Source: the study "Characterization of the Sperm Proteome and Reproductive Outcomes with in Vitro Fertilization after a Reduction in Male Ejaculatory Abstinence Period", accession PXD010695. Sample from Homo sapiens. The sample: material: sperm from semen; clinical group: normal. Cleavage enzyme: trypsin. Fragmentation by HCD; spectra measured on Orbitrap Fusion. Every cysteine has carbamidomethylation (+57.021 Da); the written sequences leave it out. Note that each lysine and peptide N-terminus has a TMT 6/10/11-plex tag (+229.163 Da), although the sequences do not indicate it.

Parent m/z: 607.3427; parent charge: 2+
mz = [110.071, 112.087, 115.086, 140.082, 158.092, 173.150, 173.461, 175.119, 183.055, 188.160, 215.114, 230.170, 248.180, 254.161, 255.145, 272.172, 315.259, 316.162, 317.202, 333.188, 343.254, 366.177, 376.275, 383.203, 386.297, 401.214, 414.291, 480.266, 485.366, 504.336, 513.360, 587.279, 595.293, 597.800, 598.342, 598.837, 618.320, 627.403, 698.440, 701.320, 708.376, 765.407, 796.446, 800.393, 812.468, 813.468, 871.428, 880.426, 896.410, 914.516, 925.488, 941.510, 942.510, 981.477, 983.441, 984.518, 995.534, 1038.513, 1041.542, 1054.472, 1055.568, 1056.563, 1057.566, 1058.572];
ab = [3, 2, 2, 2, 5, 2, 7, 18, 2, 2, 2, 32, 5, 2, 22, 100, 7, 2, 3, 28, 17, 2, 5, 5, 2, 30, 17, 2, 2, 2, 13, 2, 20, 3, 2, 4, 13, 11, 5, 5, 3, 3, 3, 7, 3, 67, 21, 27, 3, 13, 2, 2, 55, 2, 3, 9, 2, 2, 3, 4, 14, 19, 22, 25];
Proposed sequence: LAVNADEPR (confidence 0.99)
Monoisotopic mass: 1212.6665 Da
Precursor error: +3.5 ppm
Explained intensity: 64%
Cleavages seen: 8 of 8
Protein match: Maestro heat-like repeat-containing protein family member 2B (MROH2B, Q7Z745)
Protein positions: 339-347
Protein's organism: Homo sapiens
Peak labels: 175.119 = y(1), 272.172 = y(2), 401.214 = y(3), 587.279 = y(5), 701.320 = y(6), 800.393 = y(7), 871.428 = y(8), 343.254 = b(1), 414.291 = b(2), 513.360 = b(3), 627.403 = b(4), 698.440 = b(5), 813.468 = b(6), 942.510 = b(7), 158.092 = y(1)-NH3, 254.161 = y(2)-H2O, 255.145 = y(2)-NH3, 383.203 = y(3)-H2O, 796.446 = b(6)-NH3, 925.488 = b(7)-NH3, 315.259 = a(1), 386.297 = a(2), 485.366 = a(3), 914.516 = a(7), 112.087 = R-NH3 immonium, 230.170 = cleaved tag